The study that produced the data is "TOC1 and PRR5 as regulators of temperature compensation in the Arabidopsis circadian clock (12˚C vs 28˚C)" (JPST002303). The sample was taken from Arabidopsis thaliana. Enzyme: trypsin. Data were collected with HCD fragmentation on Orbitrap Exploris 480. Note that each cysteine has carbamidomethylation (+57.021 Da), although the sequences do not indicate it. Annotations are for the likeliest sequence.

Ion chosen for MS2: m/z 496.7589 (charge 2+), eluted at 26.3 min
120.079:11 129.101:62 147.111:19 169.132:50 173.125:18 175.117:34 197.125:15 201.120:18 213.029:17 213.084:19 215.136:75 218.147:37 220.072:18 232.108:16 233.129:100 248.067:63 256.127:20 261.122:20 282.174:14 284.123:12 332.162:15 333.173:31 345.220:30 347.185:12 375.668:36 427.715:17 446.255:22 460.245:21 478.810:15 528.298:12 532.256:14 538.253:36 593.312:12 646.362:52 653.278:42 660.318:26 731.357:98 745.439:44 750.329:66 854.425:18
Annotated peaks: 147.111: y1 +K | 218.147: y2 +A | 333.173: y3 +D | 446.255: y4 +I | 646.362: y6 +TV | 745.439: y7 +V | 248.067: b2 +SC | 129.101: y1-H2O | 201.120: y2-NH3 | 528.298: y5-NH3 | 220.072: a2
Sequences that fit:
#1 SCVTVIDAK - 0.99
PTMs: only the fixed ones
Chemical formula: C41H73N11O15S
Error: +2.4 ppm
Backbone bonds with an ion: 6 of 8
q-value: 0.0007
Order not fixed by the main ion series: S1-C2, T4-V5
Probable second peptide in the scan: M[+15.9949]IAAEDIGR (2+), giving 175.117: y1 | 261.122: b2 | 332.162: b3 | 345.220: y3 | 460.245: y4 | 731.357: y7